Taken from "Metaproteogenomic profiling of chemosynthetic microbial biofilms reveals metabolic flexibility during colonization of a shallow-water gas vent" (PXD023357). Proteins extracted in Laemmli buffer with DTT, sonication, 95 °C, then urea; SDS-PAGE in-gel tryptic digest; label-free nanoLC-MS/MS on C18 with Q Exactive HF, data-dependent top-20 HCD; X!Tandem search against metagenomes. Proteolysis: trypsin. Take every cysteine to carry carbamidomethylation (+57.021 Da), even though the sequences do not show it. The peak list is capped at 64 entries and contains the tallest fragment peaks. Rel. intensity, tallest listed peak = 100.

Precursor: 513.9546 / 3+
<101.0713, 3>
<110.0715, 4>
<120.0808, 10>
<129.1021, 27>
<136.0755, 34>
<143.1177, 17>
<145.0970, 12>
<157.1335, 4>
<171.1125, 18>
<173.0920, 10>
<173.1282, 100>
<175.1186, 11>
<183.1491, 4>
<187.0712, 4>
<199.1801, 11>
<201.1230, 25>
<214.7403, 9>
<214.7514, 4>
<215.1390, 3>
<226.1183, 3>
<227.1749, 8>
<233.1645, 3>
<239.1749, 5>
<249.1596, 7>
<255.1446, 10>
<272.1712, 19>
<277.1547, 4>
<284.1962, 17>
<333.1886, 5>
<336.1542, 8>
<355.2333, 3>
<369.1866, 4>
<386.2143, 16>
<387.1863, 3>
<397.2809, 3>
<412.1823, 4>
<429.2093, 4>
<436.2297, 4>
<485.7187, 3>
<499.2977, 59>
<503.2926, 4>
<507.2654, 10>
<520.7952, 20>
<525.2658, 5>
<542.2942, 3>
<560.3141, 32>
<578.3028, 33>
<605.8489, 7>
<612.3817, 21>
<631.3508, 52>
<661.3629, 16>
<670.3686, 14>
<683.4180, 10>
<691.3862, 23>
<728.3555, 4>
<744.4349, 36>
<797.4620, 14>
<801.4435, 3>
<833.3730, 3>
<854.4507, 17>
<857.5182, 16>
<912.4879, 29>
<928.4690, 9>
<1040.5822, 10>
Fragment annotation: {"y1": 175.1186, "y2": 272.1712, "y3": 386.2143, "y4": 499.2977, "y5": 612.3817, "y6": 683.4180, "y7": 797.4620, "y8": 912.4879, "y9": 1040.5822, "y9++": 520.7952, "y11++": 605.8489, "y12++": 670.3686, "b2": 201.1230, "b4": 387.1863, "b9": 928.4690, "y2-NH3": 255.1446, "y3-NH3": 369.1866, "y12-H2O++": 661.3629, "a2": 173.1282, "int(GI-CO)": 143.1177, "int(GI)": 171.1125, "int(EG)": 187.0712, "int(IL-CO)": 199.1801, "int(IL)": 227.1749, "int(KDNA)": 429.2093}
First choice: SLEGIKDNAILNPR
Probability correct: 99%
PTMs: none
Monoisotopic mass: 1538.8417 Da
Mass error: +0.2 ppm